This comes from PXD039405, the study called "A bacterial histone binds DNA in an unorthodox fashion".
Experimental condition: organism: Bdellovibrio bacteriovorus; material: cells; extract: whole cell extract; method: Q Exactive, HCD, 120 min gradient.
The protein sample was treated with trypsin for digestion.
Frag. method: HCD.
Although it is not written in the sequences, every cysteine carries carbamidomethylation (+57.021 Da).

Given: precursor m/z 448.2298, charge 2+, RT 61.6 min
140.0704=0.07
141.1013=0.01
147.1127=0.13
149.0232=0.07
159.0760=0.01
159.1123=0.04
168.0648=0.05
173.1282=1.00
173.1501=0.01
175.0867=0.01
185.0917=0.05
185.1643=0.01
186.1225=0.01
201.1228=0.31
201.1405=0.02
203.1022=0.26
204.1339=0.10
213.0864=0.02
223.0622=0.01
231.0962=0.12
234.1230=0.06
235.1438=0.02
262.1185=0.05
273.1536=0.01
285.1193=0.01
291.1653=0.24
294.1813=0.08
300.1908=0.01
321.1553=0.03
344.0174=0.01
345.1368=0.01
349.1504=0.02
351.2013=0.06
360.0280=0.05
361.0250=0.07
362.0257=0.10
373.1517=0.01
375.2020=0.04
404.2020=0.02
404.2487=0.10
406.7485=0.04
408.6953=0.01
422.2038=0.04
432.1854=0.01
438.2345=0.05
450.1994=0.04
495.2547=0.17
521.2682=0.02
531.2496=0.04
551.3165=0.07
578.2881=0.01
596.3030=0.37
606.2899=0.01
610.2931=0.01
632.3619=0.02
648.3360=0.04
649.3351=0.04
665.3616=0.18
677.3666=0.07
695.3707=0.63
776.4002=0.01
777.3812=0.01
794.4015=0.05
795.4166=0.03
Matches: {"TENFLSGK": 0.99}
Elemental formula: C39H62N10O14
Calculated mass: 894.4447 Da
Precursor mass error: +0.4 ppm
Share of listed intensity explained: 27%
Bonds covered: 7 of 7
Neutral mass: 894.445 Da
Identified fragments: y1 (147.1127), y2-18 (186.1225), a2 (203.1022), y2 (204.1339), b2-18 (213.0864), b2 (231.0962), y3-18 (273.1536), y3 (291.1653), b3 (345.1368), int. NFL (375.2020), y4 (404.2487), y5 (551.3165), y6-17 (648.3360), y6 (665.3616), y7-18 (776.4002), y7-17 (777.3812), y7 (794.4015)